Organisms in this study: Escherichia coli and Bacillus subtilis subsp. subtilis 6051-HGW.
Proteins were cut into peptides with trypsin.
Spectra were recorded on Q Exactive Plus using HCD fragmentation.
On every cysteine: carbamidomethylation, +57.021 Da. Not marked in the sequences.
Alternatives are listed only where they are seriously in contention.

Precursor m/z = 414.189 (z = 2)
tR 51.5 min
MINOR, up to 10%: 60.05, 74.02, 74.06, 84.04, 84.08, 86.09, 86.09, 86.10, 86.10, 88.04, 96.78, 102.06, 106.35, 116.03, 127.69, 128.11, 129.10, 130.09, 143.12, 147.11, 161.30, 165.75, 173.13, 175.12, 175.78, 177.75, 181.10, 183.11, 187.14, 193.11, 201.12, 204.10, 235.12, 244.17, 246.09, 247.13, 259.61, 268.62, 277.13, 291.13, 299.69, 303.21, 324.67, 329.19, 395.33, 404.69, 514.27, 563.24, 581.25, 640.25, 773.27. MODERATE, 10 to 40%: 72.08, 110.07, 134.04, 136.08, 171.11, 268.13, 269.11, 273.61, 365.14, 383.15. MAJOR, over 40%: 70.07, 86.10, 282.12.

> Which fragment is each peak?
- y1 +D, 134.04
- y2 +L, 247.13
- b2 +HM, 269.11
- b3 +N, 383.15
- b5 +PT, 581.25
- b5^2, 291.13
- y1-H2O, 116.03
- b3-H2O, 365.14
- b5-H2O, 563.24
- b5-H2O^2, 282.12
- int(MN), 246.09
- imm P, 70.07
- imm T, 74.06
- imm L/I, 86.10
- imm D, 88.04
- imm H, 110.07

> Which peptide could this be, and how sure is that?
HMNPTLD, 90%

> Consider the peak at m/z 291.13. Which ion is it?
The signal at m/z 291.13 is annotated b5^2: the first 5 residues (HMNPT), charge 2+.

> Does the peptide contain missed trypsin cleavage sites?
None were missed.

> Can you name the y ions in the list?
y1 and y2.

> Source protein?
Homoserine O-succinyltransferase (metAS, Q8X610, Escherichia coli), residues 303 to 309.